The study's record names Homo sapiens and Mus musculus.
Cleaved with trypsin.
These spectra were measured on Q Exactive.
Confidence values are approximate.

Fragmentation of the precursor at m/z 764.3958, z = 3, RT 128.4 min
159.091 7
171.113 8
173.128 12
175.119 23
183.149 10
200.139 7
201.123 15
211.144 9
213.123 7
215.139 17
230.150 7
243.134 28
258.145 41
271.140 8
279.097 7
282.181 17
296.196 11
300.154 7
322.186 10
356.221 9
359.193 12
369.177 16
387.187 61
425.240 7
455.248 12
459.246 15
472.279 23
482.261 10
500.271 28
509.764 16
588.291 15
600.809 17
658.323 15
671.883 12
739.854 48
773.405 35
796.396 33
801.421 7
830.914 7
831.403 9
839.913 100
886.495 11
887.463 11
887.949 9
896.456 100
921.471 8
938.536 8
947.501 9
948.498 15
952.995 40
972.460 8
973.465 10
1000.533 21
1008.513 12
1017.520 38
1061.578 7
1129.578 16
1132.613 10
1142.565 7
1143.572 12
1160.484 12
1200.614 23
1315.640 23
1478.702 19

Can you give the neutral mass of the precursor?
Take the m/z, subtract 1.00728, multiply what remains by 3, and you get 2290.166 Da.

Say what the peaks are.
y1 175.119 | y2 322.186 | y3 459.246 | y4 588.291 | y6 773.405 | y7 886.495 | y8 1000.533 | y9 1129.578 | y10 1200.614 | y10²⁺ 600.809 | y11 1315.640 | y11²⁺ 658.323 | y12 1478.702 | y12²⁺ 739.854 | y13²⁺ 796.396 | y14²⁺ 839.913 | y15²⁺ 896.456 | y16²⁺ 952.995 | y17²⁺ 1017.520 | b3 258.145 | b4 387.187 | b5 500.271 | y14-H2O²⁺ 830.914 | y14-NH3²⁺ 831.403 | y15-NH3²⁺ 887.949 | y17-H2O²⁺ 1008.513 | b4-H2O 369.177 | b5-H2O 482.261 | a3 230.150 | a4 359.193 | a5 472.279 | int. GI 171.113 | int. LS-CO 173.128 | int. LS 201.123 | int. IE-CO 215.139 | int. IE 243.134 | int. YD 279.097 | int. GIE 300.154

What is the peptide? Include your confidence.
{"SGIEILSLYDAENLGKEHFR": "99%"}

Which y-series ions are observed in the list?
y1, y2, y3, y4, y6, y7, y8, y9, y10, y11, y12, y13, y14, y15, y16 and y17.

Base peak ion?
The ion y14²⁺ accounts for m/z 839.913: the last 14 residues (SLYDAENLGKEHFR), charge 2+.

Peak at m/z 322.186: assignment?
The m/z 322.186 peak is y2, meaning the last 2 residues (FR), charge 1+.